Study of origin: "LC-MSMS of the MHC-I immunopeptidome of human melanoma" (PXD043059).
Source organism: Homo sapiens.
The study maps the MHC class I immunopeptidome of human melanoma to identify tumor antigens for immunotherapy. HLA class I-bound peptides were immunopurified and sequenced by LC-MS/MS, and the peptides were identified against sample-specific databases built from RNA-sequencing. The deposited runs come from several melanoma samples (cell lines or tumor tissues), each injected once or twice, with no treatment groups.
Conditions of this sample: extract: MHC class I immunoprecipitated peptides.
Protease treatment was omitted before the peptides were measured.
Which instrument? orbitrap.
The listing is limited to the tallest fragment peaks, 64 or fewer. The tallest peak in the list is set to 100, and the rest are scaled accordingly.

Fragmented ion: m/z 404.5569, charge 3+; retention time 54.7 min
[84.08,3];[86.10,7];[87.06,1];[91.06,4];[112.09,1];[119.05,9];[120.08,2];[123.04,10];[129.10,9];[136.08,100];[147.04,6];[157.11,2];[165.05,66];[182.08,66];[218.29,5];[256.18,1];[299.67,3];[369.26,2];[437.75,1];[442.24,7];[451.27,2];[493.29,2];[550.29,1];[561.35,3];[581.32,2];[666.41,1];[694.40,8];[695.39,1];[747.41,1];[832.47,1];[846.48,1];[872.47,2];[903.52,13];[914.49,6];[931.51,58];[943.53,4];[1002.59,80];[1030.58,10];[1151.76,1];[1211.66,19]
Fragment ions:
* 86.10 = L/I immonium
* 112.09 = R-NH3 immonium
* 136.08 = Y immonium
* 182.08 = y1
* 256.18 = b2
* 299.67 = b5^2
* 437.75 = b7^2
* 442.24 = b4
* 581.32 = b5-NH3
* 694.40 = b6-NH3
* 903.52 = a8
* 914.49 = b8-NH3
* 931.51 = b8
* 1002.59 = a9
* 1030.58 = b9
* 1211.66 = precursor
Match: RVADRLYGVY
Probability correct: 99%
Other contenders: none in contention
PTMs: none | Chemical formula: C55H86N16O15 | Bonds covered: 6 of 9 | Species: Homo sapiens | Measured neutral mass: 1210.649 Da